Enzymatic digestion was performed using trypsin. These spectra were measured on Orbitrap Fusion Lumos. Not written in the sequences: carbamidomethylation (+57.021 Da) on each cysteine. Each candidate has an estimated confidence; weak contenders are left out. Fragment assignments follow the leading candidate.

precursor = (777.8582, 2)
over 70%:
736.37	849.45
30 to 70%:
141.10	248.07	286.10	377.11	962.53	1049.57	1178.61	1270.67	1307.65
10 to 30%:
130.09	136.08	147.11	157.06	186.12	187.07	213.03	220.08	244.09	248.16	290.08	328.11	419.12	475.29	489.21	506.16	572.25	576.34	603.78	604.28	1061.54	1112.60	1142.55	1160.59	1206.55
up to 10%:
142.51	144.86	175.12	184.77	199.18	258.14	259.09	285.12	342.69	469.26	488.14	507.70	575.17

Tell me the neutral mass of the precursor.
With 1.00728 as the proton mass, (m/z − 1.00728) × 2 = 1553.702 Da.

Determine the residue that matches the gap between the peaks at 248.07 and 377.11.
The spacing comes out at 129.04. That corresponds to glutamate (E), residue mass 129.04.

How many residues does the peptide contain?
The peptide has 13 residues.

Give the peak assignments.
[(849.45, "y7"), (736.37, "y6"), (248.07, "b2"), (1049.57, "y9"), (1307.65, "y11"), (1178.61, "y10"), (377.11, "b3"), (962.53, "y8"), (147.11, "y1"), (576.34, "y5"), (248.16, "y2"), (220.08, "a2"), (475.29, "y4"), (506.16, "b4"), (1160.59, "y10-H2O"), (419.12, "CEE internal"), (489.21, "ICTN internal"), (290.08, "CE internal"), (130.09, "y1-NH3"), (488.14, "b4-H2O"), (575.17, "b5-H2O"), (259.09, "EE internal")]

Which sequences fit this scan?
#1 SCEESLICTNLTK	99%

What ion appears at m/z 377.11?
For m/z 377.11, the assignment is b3: the first 3 residues (SCE), charge 1+.

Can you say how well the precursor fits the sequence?
The expected m/z is 777.8605, making the error -3.0 ppm.

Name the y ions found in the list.
y1, y2, y4, y5, y6, y7, y8, y9, y10 and y11.

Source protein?
YD repeat protein (Fjoh_0606, A5FMC0), residues 784 to 796.